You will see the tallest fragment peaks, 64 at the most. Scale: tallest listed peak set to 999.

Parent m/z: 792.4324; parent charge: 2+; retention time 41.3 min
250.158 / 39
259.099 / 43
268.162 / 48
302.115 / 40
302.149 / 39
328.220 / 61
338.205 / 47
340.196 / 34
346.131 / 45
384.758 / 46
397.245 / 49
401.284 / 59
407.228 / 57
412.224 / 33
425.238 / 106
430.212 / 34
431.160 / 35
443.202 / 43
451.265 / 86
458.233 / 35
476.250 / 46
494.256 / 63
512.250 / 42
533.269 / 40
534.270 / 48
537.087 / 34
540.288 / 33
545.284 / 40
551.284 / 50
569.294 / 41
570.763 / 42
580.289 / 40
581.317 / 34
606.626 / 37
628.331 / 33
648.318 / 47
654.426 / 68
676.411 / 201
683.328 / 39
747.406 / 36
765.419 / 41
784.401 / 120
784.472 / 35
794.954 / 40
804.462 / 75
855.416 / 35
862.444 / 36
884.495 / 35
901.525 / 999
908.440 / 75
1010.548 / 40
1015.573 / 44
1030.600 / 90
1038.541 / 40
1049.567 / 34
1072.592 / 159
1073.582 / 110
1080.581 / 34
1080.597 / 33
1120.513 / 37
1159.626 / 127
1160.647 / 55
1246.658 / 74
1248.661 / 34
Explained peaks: 401.284 is y3 | 676.411 is y6 | 804.462 is y7 | 901.525 is y8 | 451.265 is y8^2 | 1015.573 is y9 | 1072.592 is y10 | 1159.626 is y11 | 1246.658 is y12 | 338.205 is b3 | 425.238 is b4 | 569.294 is b6 | 683.328 is b7 | 908.440 is b9 | 884.495 is y8-NH3 | 407.228 is b4-H2O | 494.256 is b5-H2O | 551.284 is b6-H2O | 397.245 is a4
First choice: [Gln->pyro-Glu]-QLLSSGNPQGAFLIR
Estimated confidence: 0.99
Runners-up: none
Elemental formula: C71H114N20O21
Error: +2.2 ppm
Share of listed intensity explained: 54%
Bonds covered: 8 of 14
Protein match: Tyrosine-protein kinase Fgr (Fgr, P14234)
Location: 145-159
Species: Mus musculus
Measured neutral mass: 1582.850 Da
Residues whose order the peaks leave open: Q1-L3, G10-F12, L13-R15

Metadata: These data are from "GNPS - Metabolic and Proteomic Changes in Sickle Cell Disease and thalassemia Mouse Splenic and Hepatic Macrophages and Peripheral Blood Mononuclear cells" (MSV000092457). Derived from Mus musculus. Sample conditions: material: spleen macrophages; health: beta-thalassemia; genotype: Hbbth3/+ (heterozygous beta1/beta2 globin deletion). Digestion protease: trypsin. Spectrometer: timsTOF Pro 2.